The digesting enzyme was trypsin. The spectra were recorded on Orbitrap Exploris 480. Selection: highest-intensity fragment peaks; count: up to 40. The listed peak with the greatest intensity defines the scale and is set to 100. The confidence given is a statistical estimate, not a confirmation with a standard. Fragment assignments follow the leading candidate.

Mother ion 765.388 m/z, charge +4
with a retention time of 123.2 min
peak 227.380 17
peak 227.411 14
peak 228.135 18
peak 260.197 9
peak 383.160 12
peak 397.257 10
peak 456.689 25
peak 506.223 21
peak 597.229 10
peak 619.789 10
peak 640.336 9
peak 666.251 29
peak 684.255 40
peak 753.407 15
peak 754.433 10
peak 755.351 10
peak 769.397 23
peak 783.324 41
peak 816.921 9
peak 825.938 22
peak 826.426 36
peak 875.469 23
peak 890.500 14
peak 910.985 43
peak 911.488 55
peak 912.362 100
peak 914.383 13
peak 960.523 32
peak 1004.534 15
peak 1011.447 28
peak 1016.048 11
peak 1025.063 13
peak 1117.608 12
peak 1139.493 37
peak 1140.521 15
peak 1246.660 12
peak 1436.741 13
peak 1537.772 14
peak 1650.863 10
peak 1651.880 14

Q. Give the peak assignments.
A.
y2 +IK	260.20
y3 +H	397.26
y5 +NE	640.34
y7 +HL	890.50
y8 +N	1004.53
y9 +I	1117.61
y10 +E	1246.66
y11 +W[+3.9949]	1436.74
y12 +T	1537.77
y12^2	769.40
y13 +L	1650.86
y13^2	825.94
y14^2 +V	875.47
y15^2 +A	910.99
y16^2 +V	960.52
b6	597.23
b7 +S	684.26
b8 +V	783.32
b9 +E	912.36
b9^2	456.69
b10 +V	1011.45
b10^2	506.22
b11 +Q	1139.49
b12^2 +V	619.79
y13-H2O^2	816.92
y17-NH3^2	1016.05
b7-H2O	666.25
b8-H2O^2	383.16
internal VQ	228.14
y15^2+i	911.49
y13+i	1651.88

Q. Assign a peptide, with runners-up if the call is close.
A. HEGDTGSVEVQVAVLTW[+3.9949]EINHLNEHIK (fairly confident)